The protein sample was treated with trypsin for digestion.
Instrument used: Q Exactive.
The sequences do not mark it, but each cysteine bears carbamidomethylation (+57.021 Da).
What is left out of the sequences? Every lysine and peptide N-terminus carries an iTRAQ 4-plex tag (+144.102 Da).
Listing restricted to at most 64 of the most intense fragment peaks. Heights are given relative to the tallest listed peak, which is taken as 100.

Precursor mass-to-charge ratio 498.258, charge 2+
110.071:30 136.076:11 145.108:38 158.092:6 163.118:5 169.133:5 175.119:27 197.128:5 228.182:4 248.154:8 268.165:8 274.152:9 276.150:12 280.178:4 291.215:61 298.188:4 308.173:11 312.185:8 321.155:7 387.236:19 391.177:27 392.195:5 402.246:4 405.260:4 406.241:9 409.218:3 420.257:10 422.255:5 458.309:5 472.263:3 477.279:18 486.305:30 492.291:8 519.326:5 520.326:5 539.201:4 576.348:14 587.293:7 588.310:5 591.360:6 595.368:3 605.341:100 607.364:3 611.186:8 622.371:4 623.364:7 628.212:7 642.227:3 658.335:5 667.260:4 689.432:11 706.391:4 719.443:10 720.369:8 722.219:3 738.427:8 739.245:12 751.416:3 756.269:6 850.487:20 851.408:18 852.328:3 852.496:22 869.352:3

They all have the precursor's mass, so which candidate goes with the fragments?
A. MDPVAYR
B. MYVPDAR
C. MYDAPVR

A fits best.

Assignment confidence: 0.99
Peak assignments:
175.119 y1
409.218 y3
605.341 y5
720.369 y6
276.150 b1
391.177 b2
587.293 b4
658.335 b5
158.092 y1-NH3
321.155 y2-NH3
392.195 y3-NH3
588.310 y5-NH3
248.154 a1
268.165 internal-PVA
136.076 Y immonium
145.108 whole tag